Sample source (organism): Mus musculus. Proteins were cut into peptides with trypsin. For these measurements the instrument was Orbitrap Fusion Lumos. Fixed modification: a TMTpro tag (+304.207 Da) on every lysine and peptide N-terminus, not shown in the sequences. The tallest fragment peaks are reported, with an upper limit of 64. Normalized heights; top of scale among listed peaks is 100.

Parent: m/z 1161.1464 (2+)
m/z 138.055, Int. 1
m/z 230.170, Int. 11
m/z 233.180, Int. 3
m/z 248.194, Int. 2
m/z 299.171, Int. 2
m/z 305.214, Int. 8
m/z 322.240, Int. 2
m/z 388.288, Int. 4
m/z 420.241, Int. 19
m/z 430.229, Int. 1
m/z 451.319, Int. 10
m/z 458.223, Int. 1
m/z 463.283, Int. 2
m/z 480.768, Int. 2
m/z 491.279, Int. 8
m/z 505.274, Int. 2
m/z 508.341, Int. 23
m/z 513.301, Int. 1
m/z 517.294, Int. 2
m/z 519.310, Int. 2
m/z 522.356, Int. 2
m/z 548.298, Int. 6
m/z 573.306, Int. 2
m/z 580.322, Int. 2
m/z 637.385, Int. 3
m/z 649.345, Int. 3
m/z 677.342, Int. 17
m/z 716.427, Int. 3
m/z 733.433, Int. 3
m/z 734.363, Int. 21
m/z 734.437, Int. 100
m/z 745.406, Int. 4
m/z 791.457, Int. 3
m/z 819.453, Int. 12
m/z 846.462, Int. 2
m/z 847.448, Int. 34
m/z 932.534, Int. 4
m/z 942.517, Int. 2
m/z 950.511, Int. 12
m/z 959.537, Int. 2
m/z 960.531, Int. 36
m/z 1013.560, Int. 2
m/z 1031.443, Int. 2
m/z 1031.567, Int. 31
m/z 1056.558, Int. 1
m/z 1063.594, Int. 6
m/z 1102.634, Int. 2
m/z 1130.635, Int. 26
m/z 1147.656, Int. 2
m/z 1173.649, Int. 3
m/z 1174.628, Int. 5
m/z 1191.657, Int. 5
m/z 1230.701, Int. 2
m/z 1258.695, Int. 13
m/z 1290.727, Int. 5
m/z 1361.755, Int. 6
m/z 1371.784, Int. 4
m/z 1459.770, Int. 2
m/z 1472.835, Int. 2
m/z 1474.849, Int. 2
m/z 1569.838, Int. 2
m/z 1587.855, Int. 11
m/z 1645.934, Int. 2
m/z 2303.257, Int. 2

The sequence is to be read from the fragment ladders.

The 2+ precursor at m/z 1161.1464 corresponds to a neutral mass of 2320.278 Da.

For the y series, read from the C-terminus and start from water plus a proton (19.018):
y1 451.319: +432.301 = K(+304.21)
y2 508.341: +57.022 = G
y3 637.385: +129.044 = E
y4 734.437: +97.052 = P
y6 950.511: +216.074 = a gap that could be C + L/I, or D + T, or E + S
y7 1063.594: +113.083 = L/I
y8 1191.657: +128.063 = Q
y9 1290.727: +99.070 = V
y10 1361.755: +71.028 = A
y11 1474.849: +113.094 = L/I
Difference between MH+ and the last y ion: 846.44 = an unresolved gap

Reading the b ions from the N-terminus, with a proton (1.007) as the start:
b1 420.241: +419.234 = D with the terminal +304.21
b2 491.279: +71.038 = A
b3 548.298: +57.019 = G
b4 677.342: +129.044 = E
b5 734.363: +57.021 = G
b6 847.448: +113.085 = L/I
b7 960.531: +113.083 = L/I
b8 1031.567: +71.036 = A
b9 1130.635: +99.068 = V
b10 1258.695: +128.060 = Q
b11 1371.784: +113.089 = L/I
b12 1472.835: +101.051 = T
b13 1587.855: +115.020 = D

The peptide in the match is DAGEGLLAVQITDPEGK, at 2320.277 Da by calculation. The steps do not tell L from I, so the letters chosen there are not shown by the ladders.

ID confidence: confident, 99%
Peak annotations: 451.319 [y1], 508.341 [y2], 637.385 [y3], 734.437 [y4], 950.511 [y6], 1063.594 [y7], 1191.657 [y8], 1290.727 [y9], 1361.755 [y10], 1474.849 [y11], 420.241 [b1], 491.279 [b2], 548.298 [b3], 677.342 [b4], 734.363 [b5], 847.448 [b6], 960.531 [b7], 1031.567 [b8], 1130.635 [b9], 1258.695 [b10], 1371.784 [b11], 1472.835 [b12], 1587.855 [b13], 716.427 [y4-H2O], 1173.649 [y8-H2O], 1174.628 [y8-NH3], 942.517 [b7-H2O], 1013.560 [b8-H2O], 1569.838 [b13-H2O], 463.283 [a2], 649.345 [a4], 819.453 [a6], 932.534 [a7], 1230.701 [a10], 299.171 [internal-AVQ], 458.223 [internal-QITD], 305.214 [whole tag]